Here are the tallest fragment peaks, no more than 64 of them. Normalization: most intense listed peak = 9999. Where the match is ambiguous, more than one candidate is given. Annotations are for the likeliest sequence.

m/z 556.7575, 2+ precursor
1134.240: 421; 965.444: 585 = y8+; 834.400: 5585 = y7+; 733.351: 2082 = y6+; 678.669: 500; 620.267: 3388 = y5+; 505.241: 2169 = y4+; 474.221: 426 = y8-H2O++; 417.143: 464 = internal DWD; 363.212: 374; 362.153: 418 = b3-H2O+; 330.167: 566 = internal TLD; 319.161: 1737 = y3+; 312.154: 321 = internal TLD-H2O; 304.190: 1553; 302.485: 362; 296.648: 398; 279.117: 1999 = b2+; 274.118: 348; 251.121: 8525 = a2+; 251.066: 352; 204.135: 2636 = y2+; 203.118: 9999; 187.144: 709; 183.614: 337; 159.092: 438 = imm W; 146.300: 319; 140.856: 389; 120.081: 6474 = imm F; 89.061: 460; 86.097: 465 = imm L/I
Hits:
1. FMTLDWDGK, 0.99
Calculated mass: 1111.5008 Da
Precursor error: -0.3 ppm
Bond coverage: 7 of 8
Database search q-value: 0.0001
Protein match: Phosphoglucomutase (pgm, P74643)
Taxon: Synechocystis sp.
Measured neutral mass: 1111.500 Da
Stretches of unproven order: G8-K9

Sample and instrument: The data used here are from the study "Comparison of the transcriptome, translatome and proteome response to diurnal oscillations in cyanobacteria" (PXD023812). Sample origin: Synechocystis sp. PCC 6803 substr. GT-I. Sample conditions: strain: PCC 6803 substrain GT-I; material: cells; medium: BG-11; setting: turbidostat photobioreactor, artificial day-night light regime, 7% CO2. Protein digestion was performed with trypsin. Instrument: Q Exactive HF; fragmentation: HCD.